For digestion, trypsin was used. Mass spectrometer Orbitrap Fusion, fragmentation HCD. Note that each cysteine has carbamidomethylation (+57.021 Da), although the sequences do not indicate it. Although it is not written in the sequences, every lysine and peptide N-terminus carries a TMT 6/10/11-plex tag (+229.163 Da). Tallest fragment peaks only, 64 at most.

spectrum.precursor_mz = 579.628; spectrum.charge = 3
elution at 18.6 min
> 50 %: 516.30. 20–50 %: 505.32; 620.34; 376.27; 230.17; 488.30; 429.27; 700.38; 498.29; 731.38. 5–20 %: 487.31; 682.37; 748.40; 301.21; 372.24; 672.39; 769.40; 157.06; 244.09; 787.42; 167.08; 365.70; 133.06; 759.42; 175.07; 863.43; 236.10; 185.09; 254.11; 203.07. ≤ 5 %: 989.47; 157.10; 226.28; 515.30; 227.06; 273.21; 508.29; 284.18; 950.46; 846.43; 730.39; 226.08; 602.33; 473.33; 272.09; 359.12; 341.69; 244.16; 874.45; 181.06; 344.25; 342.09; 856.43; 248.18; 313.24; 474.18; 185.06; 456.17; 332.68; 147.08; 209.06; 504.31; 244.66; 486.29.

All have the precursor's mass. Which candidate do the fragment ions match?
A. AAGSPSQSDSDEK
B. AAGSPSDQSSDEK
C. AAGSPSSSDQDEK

Candidate C, AAGSPSSSDQDEK.

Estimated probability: 0.99
Peak annotations: b4 = 516.30; y2 = 505.32; y3 = 620.34; y1 = 376.27; tag ion = 230.17; a4 = 488.30; b3 = 429.27; b6 = 700.38; b4-18 = 498.29; y4-17 = 731.38; y2-18 = 487.31; b6-18 = 682.37; y4 = 748.40; b1 = 301.21; b2 = 372.24; a6 = 672.39; b7-18 = 769.40; internal-SS-18 = 157.06; internal-DQ = 244.09; b7 = 787.42; internal-SP-18 = 167.08; y4-18^2+ = 365.70; a7 = 759.42; internal-SS = 175.07; y5 = 863.43; internal-SP = 185.09; internal-SD = 203.07; b9 = 989.47; internal-SP-28 = 157.10; a1 = 273.21; y6 = 950.46; y4-18 = 730.39; y3-18 = 602.33; internal-DQD = 359.12; y2-18^2+ = 244.16; b8 = 874.45; a2 = 344.25; b8-18 = 856.43; internal-PSSSD = 474.18; internal-SD-18 = 185.06; internal-SS-28 = 147.08